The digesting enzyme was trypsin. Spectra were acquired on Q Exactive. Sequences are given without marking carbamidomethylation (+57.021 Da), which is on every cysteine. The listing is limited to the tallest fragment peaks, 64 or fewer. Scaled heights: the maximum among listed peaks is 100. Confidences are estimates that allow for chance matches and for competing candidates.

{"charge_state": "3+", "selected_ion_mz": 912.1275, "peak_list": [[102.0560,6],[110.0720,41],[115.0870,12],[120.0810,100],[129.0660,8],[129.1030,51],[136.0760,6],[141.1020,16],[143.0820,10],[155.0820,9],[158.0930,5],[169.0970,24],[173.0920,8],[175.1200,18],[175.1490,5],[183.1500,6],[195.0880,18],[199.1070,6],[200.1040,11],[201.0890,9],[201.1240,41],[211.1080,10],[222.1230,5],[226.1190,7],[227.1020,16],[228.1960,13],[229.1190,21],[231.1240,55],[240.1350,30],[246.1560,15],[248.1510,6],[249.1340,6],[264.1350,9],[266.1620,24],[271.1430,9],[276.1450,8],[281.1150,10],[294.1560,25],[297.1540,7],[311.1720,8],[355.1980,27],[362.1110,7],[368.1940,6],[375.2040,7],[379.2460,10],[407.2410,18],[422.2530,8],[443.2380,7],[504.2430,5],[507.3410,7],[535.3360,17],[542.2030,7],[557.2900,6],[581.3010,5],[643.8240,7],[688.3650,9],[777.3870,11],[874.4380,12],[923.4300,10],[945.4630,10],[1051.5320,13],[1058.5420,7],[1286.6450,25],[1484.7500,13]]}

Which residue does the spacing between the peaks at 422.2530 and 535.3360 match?
The spacing comes out at 113.0830. That corresponds to leucine or isoleucine (L/I), residue mass 113.0841.

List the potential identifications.
1) KHGVIPEKPPS[Phospho]PTPMIQEAIEEAR - very likely
2) KHGVIPEKPPSPT[Phospho]PMIQEAIEEAR - long shot
The fragments leave the site open.

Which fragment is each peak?
102.0560 E immonium; 110.0720 H immonium; 158.0930 y1-NH3; 175.1200 y1; 246.1560 y2; 248.1510 b2-H2O; 249.1340 b2-NH3; 266.1620 b2; 294.1560 internal HGV; 355.1980 internal PEK; 362.1110 internal PPS[Phospho]; 375.2040 y3; 407.2410 internal HGVI; 422.2530 b4; 504.2430 y4; 507.3410 a5; 535.3360 b5; 643.8240 y11(2+); 688.3650 y6; 777.3870 y14-H3PO4(2+); 874.4380 y16-H3PO4(2+); 923.4300 y16(2+); 945.4630 y8; 1051.5320 y19-H3PO4(2+); 1058.5420 y9; 1286.6450 y11; 1484.7500 y13

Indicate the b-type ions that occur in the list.
b2, b4 and b5.

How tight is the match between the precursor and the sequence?
Referenced to the computed m/z of 912.1260, the error is +1.7 ppm.

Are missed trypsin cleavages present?
1 missed: after K1.

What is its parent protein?
Phosducin family protein (NCU00617, Q7SI34), residues 28 to 51.